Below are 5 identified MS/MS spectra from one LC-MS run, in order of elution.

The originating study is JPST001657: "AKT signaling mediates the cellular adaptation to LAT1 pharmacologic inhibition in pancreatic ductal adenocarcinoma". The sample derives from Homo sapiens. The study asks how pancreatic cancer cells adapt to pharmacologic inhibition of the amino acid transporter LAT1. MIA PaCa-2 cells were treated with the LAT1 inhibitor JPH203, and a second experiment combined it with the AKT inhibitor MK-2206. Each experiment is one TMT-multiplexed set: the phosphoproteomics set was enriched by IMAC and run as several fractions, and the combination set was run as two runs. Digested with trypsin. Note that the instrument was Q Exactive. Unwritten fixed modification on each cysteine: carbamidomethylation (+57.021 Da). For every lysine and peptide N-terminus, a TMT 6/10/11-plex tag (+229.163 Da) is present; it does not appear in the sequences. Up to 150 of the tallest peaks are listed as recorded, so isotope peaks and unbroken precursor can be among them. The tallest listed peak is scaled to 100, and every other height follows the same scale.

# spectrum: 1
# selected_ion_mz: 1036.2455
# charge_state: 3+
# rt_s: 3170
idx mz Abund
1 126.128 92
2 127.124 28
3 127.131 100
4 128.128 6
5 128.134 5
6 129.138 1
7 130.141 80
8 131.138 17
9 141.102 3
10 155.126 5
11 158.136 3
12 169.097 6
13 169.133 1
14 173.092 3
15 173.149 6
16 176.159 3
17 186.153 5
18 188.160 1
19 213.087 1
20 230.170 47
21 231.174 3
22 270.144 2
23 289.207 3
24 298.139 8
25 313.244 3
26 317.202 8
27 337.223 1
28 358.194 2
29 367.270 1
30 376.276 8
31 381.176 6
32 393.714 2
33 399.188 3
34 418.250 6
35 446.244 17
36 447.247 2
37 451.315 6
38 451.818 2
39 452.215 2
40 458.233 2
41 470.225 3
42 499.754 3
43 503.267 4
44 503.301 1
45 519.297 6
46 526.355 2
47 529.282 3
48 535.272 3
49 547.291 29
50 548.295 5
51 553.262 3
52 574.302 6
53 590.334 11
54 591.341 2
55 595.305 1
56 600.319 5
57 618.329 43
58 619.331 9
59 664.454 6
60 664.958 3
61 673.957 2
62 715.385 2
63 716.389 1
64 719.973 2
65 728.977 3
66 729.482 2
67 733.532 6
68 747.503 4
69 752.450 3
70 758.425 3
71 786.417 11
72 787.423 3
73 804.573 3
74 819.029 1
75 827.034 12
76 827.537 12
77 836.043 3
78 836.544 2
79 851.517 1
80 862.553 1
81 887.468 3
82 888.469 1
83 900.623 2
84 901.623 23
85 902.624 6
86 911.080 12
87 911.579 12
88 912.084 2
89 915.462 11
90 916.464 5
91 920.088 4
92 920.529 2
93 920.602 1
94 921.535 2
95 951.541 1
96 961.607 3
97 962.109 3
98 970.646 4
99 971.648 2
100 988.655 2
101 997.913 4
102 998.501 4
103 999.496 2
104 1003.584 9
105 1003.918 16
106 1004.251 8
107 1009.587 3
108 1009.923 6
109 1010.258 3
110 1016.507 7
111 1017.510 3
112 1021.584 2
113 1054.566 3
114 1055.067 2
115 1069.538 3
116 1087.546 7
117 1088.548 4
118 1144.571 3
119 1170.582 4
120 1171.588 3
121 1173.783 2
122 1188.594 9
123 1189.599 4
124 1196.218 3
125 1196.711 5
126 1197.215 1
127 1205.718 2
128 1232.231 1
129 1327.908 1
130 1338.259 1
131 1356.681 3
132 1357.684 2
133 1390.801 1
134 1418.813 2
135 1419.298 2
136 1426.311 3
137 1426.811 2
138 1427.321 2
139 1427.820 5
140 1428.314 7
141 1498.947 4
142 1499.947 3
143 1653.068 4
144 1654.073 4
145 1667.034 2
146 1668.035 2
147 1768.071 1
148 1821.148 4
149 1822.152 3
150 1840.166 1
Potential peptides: {"SETAPAETATPAPVEKS[+79.9663]PAKK": "almost certain"}
Precursor error: +0.4 ppm | Neutral mass: 3105.715 Da | Residues the ladder does not order: P11-A12, P13-S17
Fragment annotation: reporter (127.131) | reporter (126.128) | reporter (130.141) | whole tag (230.170) | b_4 (618.329) | b_3 (547.291) | reporter (127.124) | y_4 (901.623) | b_2 (446.244) | reporter (131.138) | parent-H3PO4³⁺+i (1003.918) | y_9-H3PO4²⁺ (827.034) | y_11-H3PO4²⁺ (911.080) | y_11-H3PO4²⁺+i (911.579) | y_9-H3PO4²⁺+i (827.537) | a_4 (590.334) | b_7 (915.462) | b_6 (786.417) | b_10 (1188.594) | b_4+i (619.331) | parent-H3PO4³⁺ (1003.584) | parent-H3PO4³⁺+2i (1004.251) | b_1 (317.202) | internal-PAE (298.139) | y_1 (376.276) | b_8 (1016.507) | b_9 (1087.546) | y_4²⁺ (451.315) | internal-AP (169.097) | a_2 (418.250) | y_4+i (902.624) | a_3 (519.297) | reporter (128.128) | y_6-H3PO4²⁺ (664.454) | y_2 (733.532) | reporter (128.134) | b_3+i (548.295) | b_4-H2O (600.319) | b_7+i (916.464) | y_17-H3PO4²⁺+i (1196.711) | b_10-H2O (1170.582) | y_11-H3PO4 (1821.148) | y_5-H3PO4 (970.646) | y_9-H3PO4 (1653.068) | b_10+i (1189.599) | y_9-H3PO4+i (1654.073) | b_9+i (1088.548) | b_8-H2O (998.501) | y_7-H3PO4²⁺ (728.977) | y_12-H3PO4²⁺ (961.607) | b_3-H2O (529.282) | a_7 (887.468) | internal-ETAP (399.188) | a_6 (758.425) | b_6+i (787.423) | internal-AP-CO (141.102) | b_10-H2O+i (1171.588) | y_11-H3PO4+i (1822.152) | y_17-H3PO4²⁺ (1196.218) | b_17-H3PO4²⁺ (1054.566) | internal-PAETA (470.225) | b_12 (1356.681) | b_8+i (1017.510) | whole tag+i (231.174) | y_12-H3PO4²⁺+i (962.109) | y_6-H3PO4²⁺+i (664.958) | a_1 (289.207) | y_3 (804.573) | b_9-H2O (1069.538) | internal-TA (173.092) | y_4²⁺+i (451.818) | a_4+i (591.341) | y_5-H3PO4+i (971.648) | b_2+i (447.247) | y_11-H3PO4²⁺+2i (912.084) | internal-TAP (270.144) | b_17-H3PO4²⁺+i (1055.067) | b_5 (715.385) | y_7-H3PO4²⁺+i (729.482) | internal-PAK (526.355) | b_8-H2O+i (999.496) | b_12+i (1357.684) | reporter (129.138) | y_6-H3PO4 (1327.908) | b_5+i (716.389) | internal-PAPVEK (851.517) | y_10-H3PO4²⁺ (862.553) | y_17-H3PO4²⁺+2i (1197.215) | a_7+i (888.469) | y_2²⁺ (367.270)

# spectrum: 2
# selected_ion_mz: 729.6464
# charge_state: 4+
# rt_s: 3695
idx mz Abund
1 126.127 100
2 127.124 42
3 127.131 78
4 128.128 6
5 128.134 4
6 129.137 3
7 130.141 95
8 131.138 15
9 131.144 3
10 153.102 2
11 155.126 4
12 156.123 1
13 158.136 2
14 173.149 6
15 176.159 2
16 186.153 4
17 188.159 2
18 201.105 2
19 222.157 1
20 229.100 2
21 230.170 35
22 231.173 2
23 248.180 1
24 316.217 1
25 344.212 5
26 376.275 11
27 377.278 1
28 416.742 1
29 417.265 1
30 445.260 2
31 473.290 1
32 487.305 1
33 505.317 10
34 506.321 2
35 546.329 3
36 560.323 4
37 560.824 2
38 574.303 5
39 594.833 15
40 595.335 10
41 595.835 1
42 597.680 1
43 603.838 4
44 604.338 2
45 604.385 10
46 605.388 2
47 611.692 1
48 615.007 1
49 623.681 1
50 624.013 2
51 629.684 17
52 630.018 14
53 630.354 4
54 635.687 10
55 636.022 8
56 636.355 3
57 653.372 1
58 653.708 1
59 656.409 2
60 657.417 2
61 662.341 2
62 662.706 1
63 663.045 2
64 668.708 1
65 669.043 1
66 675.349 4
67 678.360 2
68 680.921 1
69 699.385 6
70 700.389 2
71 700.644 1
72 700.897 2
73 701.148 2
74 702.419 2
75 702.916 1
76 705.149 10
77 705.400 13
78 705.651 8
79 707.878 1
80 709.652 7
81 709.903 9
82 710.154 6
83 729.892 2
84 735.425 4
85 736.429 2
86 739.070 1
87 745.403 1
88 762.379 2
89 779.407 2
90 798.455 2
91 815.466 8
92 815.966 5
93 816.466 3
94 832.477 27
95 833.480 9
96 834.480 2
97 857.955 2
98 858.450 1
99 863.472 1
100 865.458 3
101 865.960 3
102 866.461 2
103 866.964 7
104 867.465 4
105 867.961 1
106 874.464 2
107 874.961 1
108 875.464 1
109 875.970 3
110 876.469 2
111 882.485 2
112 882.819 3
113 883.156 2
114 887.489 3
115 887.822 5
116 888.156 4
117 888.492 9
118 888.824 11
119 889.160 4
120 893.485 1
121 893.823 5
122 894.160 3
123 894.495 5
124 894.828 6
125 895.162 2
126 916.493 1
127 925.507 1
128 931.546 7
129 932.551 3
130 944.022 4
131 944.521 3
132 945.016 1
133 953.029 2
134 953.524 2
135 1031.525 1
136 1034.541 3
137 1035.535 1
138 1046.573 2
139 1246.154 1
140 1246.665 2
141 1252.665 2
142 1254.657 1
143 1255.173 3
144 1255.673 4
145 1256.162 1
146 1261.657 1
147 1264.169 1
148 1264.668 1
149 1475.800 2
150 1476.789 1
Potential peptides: {"NTETSKS[+79.9663]PEKDVPMVEK": "almost certain"}
Precursor error: +1.1 ppm | Neutral mass: 2914.556 Da | Residues the ladder does not order: P8-E9
Fragment annotation: reporter (126.127) | reporter (130.141) | reporter (127.131) | reporter (127.124) | whole tag (230.170) | y_5 (832.477) | b_7-H3PO4²⁺ (594.833) | reporter (131.138) | parent-H3PO4⁴⁺+i (705.400) | y_1 (376.275) | parent-H3PO4⁴⁺ (705.149) | y_2 (505.317) | y_3 (604.385) | b_7-H3PO4²⁺+i (595.335) | y_5+i (833.480) | y_10²⁺ (815.466) | parent-H3PO4⁴⁺+2i (705.651) | y_6 (931.546) | internal-PEKD (699.385) | reporter (128.128) | b_1 (344.212) | b_3 (574.303) | y_10²⁺+i (815.966) | y_4 (735.425) | reporter (128.134) | b_11-H3PO4²⁺ (944.022) | b_6²⁺ (560.323) | b_4 (675.349) | y_6+i (932.551) | reporter (129.137) | y_10²⁺+2i (816.466) | reporter (131.144) | b_11-H3PO4²⁺+i (944.521) | internal-PEKDV (798.455) | y_8²⁺ (702.419) | whole tag+i (231.173) | b_2 (445.260) | y_2+i (506.321) | b_11³⁺ (662.341) | y_5+2i (834.480) | b_5 (762.379) | internal-PEKD+i (700.389) | y_7 (1046.573) | y_3+i (605.388) | y_4+i (736.429) | b_6²⁺+i (560.824) | a_1 (316.217) | a_2 (417.265) | y_2-H2O (487.305) | y_8²⁺+i (702.916) | y_5²⁺ (416.742) | y_1+i (377.278) | b_7-H3PO4²⁺+2i (595.835) | b_11-H3PO4²⁺+2i (945.016) | b_9-H3PO4²⁺ (707.878)

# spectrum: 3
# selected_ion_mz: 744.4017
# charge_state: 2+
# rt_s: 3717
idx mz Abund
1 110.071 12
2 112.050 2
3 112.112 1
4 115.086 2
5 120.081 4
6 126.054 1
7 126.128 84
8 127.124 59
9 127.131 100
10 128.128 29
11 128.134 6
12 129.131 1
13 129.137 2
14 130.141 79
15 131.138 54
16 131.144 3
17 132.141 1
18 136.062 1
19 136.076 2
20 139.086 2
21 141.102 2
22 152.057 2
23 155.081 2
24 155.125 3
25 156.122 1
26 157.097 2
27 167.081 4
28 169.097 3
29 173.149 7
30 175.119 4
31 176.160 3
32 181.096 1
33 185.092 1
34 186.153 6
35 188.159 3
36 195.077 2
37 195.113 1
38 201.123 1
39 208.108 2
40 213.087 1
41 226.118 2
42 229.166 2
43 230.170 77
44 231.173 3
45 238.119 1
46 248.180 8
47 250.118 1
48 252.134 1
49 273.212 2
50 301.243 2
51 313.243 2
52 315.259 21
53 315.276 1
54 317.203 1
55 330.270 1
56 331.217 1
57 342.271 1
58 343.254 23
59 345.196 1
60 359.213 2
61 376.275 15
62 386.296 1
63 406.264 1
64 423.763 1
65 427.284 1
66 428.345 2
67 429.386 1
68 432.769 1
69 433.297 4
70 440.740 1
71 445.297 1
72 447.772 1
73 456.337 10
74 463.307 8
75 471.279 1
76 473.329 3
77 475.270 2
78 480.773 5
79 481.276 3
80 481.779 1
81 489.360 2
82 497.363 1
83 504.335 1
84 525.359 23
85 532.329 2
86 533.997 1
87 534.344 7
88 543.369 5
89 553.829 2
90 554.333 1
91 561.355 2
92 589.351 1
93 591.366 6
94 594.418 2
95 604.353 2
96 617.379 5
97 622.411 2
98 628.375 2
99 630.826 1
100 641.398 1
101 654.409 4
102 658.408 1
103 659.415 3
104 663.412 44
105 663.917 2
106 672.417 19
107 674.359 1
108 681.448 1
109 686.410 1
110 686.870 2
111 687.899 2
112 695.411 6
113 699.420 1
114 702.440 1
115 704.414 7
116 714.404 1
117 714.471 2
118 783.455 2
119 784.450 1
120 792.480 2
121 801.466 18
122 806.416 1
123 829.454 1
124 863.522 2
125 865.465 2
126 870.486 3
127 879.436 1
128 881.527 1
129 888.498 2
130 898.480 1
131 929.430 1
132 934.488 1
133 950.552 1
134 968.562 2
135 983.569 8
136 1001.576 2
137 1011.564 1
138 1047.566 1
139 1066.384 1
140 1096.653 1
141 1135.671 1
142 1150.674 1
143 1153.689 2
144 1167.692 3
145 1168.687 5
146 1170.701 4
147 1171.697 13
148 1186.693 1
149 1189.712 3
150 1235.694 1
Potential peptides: {"ILS[+79.9663]PSM[+15.9949]ASK": "highly likely"}
Precursor error: +1.1 ppm | Neutral mass: 1486.789 Da | Residues the ladder does not order: P4-M6
Fragment annotation: reporter (127.131) | reporter (126.128) | reporter (130.141) | whole tag (230.170) | reporter (127.124) | reporter (131.138) | reporter (128.128) | b_1 (343.254) | b_3-H3PO4 (525.359) | a_1 (315.259) | y_6-CH4SO (801.466) | y_1 (376.275) | b_2 (456.337) | y_2 (463.307) | y_3 (534.344) | y_5-CH4SO (704.414) | parent-H3PO4²⁺ (695.411) | reporter (128.134) | y_4-CH4SO (617.379) | whole tag+i (231.173) | reporter (131.144) | a_2 (428.345) | reporter (129.137) | y_6 (865.465) | b_4-H3PO4 (622.411) | y_8-H3PO4 (1047.566) | y_2-H2O (445.297) | reporter+i (132.141) | reporter (129.131) | y_7-H3PO4 (934.488)

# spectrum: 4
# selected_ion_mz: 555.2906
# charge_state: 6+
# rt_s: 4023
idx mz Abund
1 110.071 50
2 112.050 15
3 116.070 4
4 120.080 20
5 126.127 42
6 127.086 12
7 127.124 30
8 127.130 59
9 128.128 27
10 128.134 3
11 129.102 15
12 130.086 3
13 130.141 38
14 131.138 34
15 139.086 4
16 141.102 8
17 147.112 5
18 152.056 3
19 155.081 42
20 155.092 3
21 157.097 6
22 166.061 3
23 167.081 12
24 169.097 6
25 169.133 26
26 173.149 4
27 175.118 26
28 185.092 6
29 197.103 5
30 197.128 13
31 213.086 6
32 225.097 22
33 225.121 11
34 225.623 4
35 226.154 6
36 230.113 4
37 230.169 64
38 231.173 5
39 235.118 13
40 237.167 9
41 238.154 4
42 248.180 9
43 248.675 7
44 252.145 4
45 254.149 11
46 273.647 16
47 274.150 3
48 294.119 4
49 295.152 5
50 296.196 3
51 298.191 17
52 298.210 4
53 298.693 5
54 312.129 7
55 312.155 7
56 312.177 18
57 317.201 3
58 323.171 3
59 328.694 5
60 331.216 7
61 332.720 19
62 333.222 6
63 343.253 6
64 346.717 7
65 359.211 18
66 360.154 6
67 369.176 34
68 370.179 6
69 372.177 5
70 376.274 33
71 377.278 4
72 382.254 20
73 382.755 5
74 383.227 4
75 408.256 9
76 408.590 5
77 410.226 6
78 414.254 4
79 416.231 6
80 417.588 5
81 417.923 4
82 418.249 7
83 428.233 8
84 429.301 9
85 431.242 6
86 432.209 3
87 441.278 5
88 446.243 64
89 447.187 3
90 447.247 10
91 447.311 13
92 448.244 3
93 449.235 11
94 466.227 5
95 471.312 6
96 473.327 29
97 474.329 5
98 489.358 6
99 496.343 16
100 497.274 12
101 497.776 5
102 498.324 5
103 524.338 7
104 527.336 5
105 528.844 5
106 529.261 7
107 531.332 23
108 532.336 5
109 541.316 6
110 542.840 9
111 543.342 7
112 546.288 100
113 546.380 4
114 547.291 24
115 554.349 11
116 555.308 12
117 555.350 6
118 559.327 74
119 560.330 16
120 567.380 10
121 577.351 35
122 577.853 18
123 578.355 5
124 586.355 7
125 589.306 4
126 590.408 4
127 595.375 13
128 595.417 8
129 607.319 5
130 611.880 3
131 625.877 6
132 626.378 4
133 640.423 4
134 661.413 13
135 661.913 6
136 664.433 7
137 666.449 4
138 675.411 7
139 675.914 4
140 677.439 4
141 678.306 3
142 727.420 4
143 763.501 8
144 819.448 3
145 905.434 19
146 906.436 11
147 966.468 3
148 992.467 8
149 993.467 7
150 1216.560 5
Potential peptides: {"ESIPAKS[+79.9663]PVPGVDPVVSHSPFDPHHR": "almost certain"}
Precursor error: -0.5 ppm | Neutral mass: 3325.700 Da | Residues the ladder does not order: P4-A5, S7-V16, S17-H18, P20-D22
Fragment annotation: y_4 (546.288) | b_3 (559.327) | b_2 (446.243) | whole tag (230.169) | reporter (127.130) | immonium H (110.071) | reporter (126.127) | internal-PG (155.081) | reporter (130.141) | b_7-H3PO4²⁺ (577.351) | reporter (131.138) | internal-PGVD (369.176) | reporter (127.124) | reporter (128.128) | internal-PV-CO (169.133) | y_1 (175.118) | y_4+i (547.291) | a_3 (531.332) | internal-SH (225.097) | immonium F (120.080) | y_7 (905.434) | b_1 (359.211) | y_2 (312.177) | b_7-H3PO4²⁺+i (577.853) | b_3+i (560.330) | y_4²⁺ (273.647) | internal-GV-CO (129.102) | internal-PV (197.128) | internal-PH (235.118) | internal-PG-CO (127.086) | internal-SP-H2O (167.081) | y_3²⁺ (225.121) | y_7+i (906.436) | internal-VPG (254.149) | y_3 (449.235) | b_2+i (447.247) | b_6²⁺ (542.840) | internal-AK (429.301) | b_2-H2O (428.233) | internal-PA-CO (141.102) | y_8 (992.467) | y_4-NH3 (529.261) | internal-VDP (312.155) | a_2 (418.249) | internal-SHS (312.129) | b_6²⁺+i (543.342) | y_8+i (993.467) | a_1 (331.216) | b_9-H3PO4²⁺ (675.411) | internal-PGVD+i (370.179) | b_3-H2O (541.316) | internal-GV (157.097) | internal-SP (185.092) | b_8-H3PO4²⁺ (625.877) | internal-PA (169.097) | internal-PFD (360.154) | internal-DP (213.086) | y_10 (1216.560) | internal-PVVSHS (607.319) | y_2-NH3 (295.152) | internal-PGVDP (466.227) | a_3+i (532.336) | internal-SH-CO (197.103) | whole tag+i (231.173) | b_7-H3PO4²⁺+2i (578.355) | internal-PHH (372.177) | internal-PVVS (383.227) | b_9-H3PO4²⁺+i (675.914) | internal-SHS-H2O (294.119) | b_5 (727.420) | b_8-H3PO4²⁺+i (626.378) | y_3²⁺+i (225.623) | internal-SPFD (447.187) | y_3-NH3 (432.209) | internal-PVV (296.196) | reporter (128.134) | y_4²⁺+i (274.150)

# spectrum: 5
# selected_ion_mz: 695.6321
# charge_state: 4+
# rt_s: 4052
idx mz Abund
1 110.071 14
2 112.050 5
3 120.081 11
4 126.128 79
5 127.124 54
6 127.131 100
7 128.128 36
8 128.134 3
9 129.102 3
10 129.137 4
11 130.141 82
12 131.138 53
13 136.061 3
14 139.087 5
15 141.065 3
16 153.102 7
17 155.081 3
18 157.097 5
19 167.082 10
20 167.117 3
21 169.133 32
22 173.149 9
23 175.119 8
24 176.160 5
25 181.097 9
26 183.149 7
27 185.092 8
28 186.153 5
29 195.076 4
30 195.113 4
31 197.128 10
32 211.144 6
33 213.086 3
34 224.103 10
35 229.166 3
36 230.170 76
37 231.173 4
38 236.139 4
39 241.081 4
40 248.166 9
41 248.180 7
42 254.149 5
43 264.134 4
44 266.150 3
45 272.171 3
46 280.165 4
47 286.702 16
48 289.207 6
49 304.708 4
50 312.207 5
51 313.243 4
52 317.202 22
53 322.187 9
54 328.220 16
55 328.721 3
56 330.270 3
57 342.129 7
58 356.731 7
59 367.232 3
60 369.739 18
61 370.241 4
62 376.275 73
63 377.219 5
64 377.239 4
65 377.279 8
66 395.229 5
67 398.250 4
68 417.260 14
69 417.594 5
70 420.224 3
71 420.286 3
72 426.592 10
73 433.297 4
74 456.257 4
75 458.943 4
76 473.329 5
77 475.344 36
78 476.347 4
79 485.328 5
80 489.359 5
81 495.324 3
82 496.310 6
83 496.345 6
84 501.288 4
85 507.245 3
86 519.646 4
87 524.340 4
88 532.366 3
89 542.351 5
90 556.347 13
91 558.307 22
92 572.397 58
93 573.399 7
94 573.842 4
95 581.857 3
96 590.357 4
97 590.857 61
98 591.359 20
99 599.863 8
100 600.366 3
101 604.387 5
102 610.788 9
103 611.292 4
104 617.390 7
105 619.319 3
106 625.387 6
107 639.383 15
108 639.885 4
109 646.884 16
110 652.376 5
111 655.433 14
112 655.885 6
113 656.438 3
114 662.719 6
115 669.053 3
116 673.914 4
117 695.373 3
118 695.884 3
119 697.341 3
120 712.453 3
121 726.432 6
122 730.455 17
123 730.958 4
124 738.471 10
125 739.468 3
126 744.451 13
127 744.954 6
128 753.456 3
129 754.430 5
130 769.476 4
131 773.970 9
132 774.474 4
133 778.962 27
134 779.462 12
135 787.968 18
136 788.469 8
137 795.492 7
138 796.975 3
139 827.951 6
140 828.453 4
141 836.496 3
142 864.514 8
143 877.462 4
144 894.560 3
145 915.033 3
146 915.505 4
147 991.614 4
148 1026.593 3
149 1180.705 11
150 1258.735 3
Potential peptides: {"SPSGPVKS[+79.9663]PPLSPVGTT[+79.9663]PVK": "highly likely"}
Precursor error: +1.8 ppm | Neutral mass: 2778.499 Da | Residues the ladder does not order: P2-S3, P5-V6, S8-T17
Fragment annotation: reporter (127.131) | reporter (130.141) | reporter (126.128) | whole tag (230.170) | y_1 (376.275) | b_8-H3PO4²⁺ (590.857) | y_3 (572.397) | reporter (127.124) | reporter (131.138) | reporter (128.128) | y_2 (475.344) | b_1 (317.202) | b_4 (558.307) | b_8-H3PO4²⁺+i (591.359) | b_12-H3PO4²⁺ (787.968) | y_3²⁺ (286.702) | y_4-H3PO4²⁺ (328.220) | b_9-H3PO4²⁺ (639.383) | y_4-H3PO4 (655.433) | b_11-H3PO4²⁺ (744.451) | b_7²⁺ (556.347) | b_8-H3PO4 (1180.705) | b_12-H3PO4²⁺+i (788.469) | y_1+i (377.279) | internal-PSGPVK (795.492) | y_3+i (573.399) | b_11-H3PO4²⁺+i (744.954) | a_1 (289.207) | a_6 (726.432) | b_12-H2O²⁺ (827.951) | internal-GPV (254.149) | b_6 (754.430) | internal-PPLS (395.229) | whole tag+i (231.173) | reporter (129.137) | b_3 (501.288) | b_12-H2O²⁺+i (828.453) | b_9-H3PO4²⁺+i (639.885) | y_2+i (476.347) | y_4-H3PO4²⁺+i (328.721) | y_4-H3PO4+i (656.438) | b_13-H3PO4²⁺ (836.496) | reporter (128.134)